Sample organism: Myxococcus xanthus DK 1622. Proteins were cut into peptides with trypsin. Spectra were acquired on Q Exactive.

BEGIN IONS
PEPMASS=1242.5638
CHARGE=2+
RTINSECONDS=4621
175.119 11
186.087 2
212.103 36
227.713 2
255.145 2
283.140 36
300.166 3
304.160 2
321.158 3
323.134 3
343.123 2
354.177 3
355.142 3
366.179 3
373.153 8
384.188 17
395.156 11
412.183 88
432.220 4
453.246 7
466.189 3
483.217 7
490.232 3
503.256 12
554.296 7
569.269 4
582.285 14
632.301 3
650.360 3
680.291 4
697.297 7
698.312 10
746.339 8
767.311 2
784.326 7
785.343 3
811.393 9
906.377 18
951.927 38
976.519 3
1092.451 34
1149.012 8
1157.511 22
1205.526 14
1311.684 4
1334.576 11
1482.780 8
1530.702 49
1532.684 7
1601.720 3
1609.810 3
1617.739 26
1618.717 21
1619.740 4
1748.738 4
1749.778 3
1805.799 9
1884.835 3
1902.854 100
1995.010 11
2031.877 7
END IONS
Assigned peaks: y1 175.12, y2 304.16, y3 432.22, y4 503.26, y5 632.30, y6 746.34, y7 906.38, y8 1092.45, y9 1205.53, y10 1334.58, y12 1530.70, y13 1617.74, y15 1805.80, y16 1902.85, y16(2+) 951.93, y17 2031.88, y20(2+) 1157.51, b5 453.25, b6 582.29, y16-H2O 1884.84, y20-NH3(2+) 1149.01, a6 554.30, internal NA 186.09, internal PN 212.10, internal PNA 283.14, internal PGMS 373.15, internal PNAE 412.18
Proposed peptide: AVPNAEPGMSPVEIWC[Carbamidomethyl]NEAQER [0.99]
Modified residues: carbamidomethylation on C16
Formula: C105H162N30O36S2
Explained intensity: 76%
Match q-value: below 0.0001
Protein match: Phosphoribosylformylglycinamidine synthase (purL, Q1D9V4)